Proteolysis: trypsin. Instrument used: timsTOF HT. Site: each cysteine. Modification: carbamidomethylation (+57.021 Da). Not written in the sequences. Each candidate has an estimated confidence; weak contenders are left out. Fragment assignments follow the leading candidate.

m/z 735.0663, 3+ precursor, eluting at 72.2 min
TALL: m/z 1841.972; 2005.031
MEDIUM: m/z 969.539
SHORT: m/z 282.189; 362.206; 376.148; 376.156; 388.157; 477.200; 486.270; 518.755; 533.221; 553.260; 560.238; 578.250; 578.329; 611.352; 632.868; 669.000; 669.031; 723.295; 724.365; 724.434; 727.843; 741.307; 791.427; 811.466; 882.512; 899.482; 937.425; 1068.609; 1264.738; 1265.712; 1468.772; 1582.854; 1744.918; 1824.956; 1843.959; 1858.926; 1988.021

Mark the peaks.
611.35 is y5; 724.43 is y6; 811.47 is y7; 882.51 is y8; 969.54 is y9; 1068.61 is y10; 1264.74 is y12; 632.87 is y12²⁺; 791.43 is y15²⁺; 1744.92 is y16; 1841.97 is y17; 2005.03 is y18; 362.21 is b3; 1858.93 is b17; 1824.96 is y17-NH3; 1988.02 is y18-NH3; 376.15 is int. PYD; 477.20 is int. PYDT; 578.25 is int. PYDTT

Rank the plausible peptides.
VVYPYDTTPVVSASIHEVVK
Confidence: 99%
Other candidates: none